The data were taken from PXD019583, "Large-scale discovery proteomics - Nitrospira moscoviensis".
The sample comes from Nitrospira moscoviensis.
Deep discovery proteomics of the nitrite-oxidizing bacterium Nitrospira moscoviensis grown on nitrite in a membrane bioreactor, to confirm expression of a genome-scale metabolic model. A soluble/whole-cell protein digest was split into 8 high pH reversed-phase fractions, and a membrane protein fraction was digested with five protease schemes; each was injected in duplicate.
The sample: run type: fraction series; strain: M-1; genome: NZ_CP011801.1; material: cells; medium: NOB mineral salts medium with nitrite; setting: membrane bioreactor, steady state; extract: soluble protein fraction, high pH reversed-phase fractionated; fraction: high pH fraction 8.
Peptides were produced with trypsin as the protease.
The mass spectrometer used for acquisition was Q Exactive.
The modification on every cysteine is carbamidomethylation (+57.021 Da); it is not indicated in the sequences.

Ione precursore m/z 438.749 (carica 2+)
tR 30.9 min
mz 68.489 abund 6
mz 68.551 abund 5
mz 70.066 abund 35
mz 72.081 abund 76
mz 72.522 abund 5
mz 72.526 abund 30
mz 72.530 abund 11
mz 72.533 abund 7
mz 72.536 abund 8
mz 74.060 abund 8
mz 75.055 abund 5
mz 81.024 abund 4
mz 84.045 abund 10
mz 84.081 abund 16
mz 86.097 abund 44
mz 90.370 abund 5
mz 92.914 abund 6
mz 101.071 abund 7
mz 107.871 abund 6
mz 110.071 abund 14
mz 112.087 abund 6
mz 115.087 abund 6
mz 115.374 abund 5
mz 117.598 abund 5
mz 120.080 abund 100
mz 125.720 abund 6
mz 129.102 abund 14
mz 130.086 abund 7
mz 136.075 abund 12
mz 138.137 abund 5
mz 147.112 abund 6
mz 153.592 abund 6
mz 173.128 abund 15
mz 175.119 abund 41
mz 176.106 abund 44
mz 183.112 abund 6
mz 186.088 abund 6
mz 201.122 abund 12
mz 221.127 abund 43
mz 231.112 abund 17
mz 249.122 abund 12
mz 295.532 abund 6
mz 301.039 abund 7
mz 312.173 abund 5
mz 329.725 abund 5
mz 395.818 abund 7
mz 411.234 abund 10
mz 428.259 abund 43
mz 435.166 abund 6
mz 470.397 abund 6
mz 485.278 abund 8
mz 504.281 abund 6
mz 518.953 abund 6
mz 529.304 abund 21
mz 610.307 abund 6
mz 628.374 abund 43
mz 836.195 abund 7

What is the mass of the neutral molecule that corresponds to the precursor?
875.483 Da, which is the difference m/z − 1.00728 multiplied by 2.

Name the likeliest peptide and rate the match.
FTVTPGVR (99%)

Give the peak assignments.
70.066 imm. P | 72.081 imm. V | 74.060 imm. T | 112.087 imm. R-NH3 | 120.080 imm. F | 173.128 int TV-CO | 175.119 y1 | 183.112 int TV-H2O | 201.122 int TV | 221.127 a2 | 231.112 b2-H2O | 249.122 b2 | 411.234 y4-NH3 | 428.259 y4 | 529.304 y5 | 628.374 y6

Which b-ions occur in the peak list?
b2.

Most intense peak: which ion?
The peak at m/z 120.080 is the ion imm. F, which here means the immonium ion of phenylalanine.